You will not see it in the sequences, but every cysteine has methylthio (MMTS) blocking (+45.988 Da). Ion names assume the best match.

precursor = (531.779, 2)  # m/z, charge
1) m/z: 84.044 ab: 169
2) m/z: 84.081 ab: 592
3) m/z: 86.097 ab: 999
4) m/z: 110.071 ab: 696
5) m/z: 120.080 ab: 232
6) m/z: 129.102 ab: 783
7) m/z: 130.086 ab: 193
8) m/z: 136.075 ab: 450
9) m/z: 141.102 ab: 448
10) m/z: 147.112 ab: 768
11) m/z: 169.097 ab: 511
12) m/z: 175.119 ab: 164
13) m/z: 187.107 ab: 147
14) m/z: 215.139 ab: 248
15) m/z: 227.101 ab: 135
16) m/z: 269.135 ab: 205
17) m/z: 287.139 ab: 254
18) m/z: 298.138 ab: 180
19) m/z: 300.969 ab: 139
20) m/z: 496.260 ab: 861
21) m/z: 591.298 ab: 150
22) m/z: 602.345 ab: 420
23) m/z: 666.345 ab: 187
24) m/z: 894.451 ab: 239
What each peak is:
147.11 → y1
666.35 → y6
894.45 → y8
496.26 → y9++
169.10 → b2
298.14 → b3
129.10 → y1-H2O
130.09 → y1-NH3
602.35 → y6-CH4SO
141.10 → a2
215.14 → internal-LT
227.10 → internal-PE
84.04 → immonium E-H2O
84.08 → immonium K-NH3
86.10 → immonium L/I
Top candidate: APEVM[+15.9949]LTSAK
Certainty: high, 99%
Chemical formula: C45H79N11O16S
Calculated monoisotopic mass: 1061.5427 Da
Cleavages seen: 5 of 9
From protein: Mitogen-activated protein kinase FUS3 (FUS3, P16892)
Position in protein: 190-199
Taxon: Saccharomyces cerevisiae
Observed mass: 1061.543 Da
Residues whose order the peaks leave open: M5-A9

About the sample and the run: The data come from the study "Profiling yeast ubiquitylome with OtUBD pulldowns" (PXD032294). Sample from Saccharomyces cerevisiae. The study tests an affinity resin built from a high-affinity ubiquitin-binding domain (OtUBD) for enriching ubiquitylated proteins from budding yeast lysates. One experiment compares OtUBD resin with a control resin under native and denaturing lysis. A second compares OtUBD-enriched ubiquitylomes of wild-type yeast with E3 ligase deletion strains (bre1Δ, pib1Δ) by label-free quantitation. Experimental condition: material: whole cell lysate, affinity pulldown eluate; medium: YPD; time: mid-exponential phase. Protein cleavage by trypsin. The instrument used was Q Exactive.